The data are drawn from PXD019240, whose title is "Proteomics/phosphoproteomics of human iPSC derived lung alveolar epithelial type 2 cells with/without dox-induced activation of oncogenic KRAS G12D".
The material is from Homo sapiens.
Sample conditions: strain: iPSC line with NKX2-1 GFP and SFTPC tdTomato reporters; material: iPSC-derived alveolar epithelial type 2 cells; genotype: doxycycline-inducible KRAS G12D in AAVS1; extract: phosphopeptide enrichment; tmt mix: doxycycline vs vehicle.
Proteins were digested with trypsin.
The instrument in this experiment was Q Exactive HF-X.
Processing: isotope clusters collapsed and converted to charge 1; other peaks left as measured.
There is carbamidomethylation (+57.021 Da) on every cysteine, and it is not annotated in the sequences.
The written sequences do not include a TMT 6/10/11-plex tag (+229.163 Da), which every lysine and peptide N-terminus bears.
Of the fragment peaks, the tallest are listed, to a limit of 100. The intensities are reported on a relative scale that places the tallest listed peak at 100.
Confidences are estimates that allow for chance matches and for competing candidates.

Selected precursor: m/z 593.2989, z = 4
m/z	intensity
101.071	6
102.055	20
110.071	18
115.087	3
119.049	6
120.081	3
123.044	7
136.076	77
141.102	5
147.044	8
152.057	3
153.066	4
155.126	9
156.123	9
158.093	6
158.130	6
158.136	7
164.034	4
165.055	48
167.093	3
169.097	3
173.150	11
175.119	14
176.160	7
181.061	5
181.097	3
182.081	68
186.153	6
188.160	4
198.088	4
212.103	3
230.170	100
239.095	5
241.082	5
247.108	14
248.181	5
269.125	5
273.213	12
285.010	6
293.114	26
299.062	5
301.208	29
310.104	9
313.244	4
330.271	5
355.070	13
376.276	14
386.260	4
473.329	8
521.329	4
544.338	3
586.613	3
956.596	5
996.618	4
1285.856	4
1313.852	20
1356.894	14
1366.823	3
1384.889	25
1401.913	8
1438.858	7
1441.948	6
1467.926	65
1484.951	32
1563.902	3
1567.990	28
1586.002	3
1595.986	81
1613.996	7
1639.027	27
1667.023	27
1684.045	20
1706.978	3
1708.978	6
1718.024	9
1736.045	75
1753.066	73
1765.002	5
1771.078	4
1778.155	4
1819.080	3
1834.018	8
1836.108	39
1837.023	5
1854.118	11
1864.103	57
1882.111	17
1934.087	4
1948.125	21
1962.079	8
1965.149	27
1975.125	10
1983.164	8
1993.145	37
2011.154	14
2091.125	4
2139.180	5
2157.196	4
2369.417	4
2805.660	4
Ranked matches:
1) APSGGKKAT[Phospho]QAS[Phospho]QEY (probable, 95%)
Modified residues: phosphorylation on T9 and phosphorylation on S12
Elemental formula: C88[13C]12H165N22[15N]3O36P2
Mass error: +1.1 ppm
Share of listed intensity explained: 40%
Bonds covered: 6 of 14
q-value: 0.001
Taxon: Homo sapiens
Precursor neutral mass: 2369.166 Da
Explained peaks: 230.170 -> intact tag | 1595.986 -> b10-H3PO4 | 136.076 -> Imm-Y | 182.081 -> y1 | 1467.926 -> b9-H3PO4 | 301.208 -> b1 | 1667.023 -> b11-H3PO4 | 293.114 -> y2-H2O | 1384.889 -> b8 | 102.055 -> Imm-E | 1313.852 -> b7 | 1356.894 -> a8 | 273.213 -> a1 | 1962.079 -> b13-H3PO4 | 1834.018 -> b12-H3PO4 | 101.071 -> Imm-Q | 1765.002 -> b11 | 956.596 -> b6 | 2091.125 -> b14-H3PO4 | 1285.856 -> a7